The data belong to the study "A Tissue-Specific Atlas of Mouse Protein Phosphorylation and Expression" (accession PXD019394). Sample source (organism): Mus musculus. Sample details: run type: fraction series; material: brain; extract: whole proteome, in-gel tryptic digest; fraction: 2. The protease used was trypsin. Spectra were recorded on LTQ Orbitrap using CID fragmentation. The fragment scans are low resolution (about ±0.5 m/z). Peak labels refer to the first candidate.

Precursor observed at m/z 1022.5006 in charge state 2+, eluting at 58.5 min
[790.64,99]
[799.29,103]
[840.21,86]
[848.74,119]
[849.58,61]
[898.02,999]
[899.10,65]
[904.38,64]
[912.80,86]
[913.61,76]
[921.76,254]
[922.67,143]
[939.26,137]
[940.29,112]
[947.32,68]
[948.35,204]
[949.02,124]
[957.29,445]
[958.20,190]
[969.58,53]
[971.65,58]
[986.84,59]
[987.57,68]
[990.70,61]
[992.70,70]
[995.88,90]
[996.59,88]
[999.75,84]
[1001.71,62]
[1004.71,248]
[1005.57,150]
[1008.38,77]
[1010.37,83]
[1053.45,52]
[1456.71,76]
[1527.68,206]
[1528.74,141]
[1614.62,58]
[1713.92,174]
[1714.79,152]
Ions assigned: y(10) (1010.37), b(13) (1456.71), b(14) +A (1527.68), b(15) +S (1614.62), b(16) +V (1713.92), b(17)++ +Q (921.76), b(18)++ +A (957.29), y(10)-H2O (992.70), b(14) iso1 (1528.74), b(16) iso1 (1714.79)
ID: NQALNTDNYGHDLASVQAL
Estimated probability: 75%
Alternatives: another sequence or form [25%]
Neutral mass: 2042.987 Da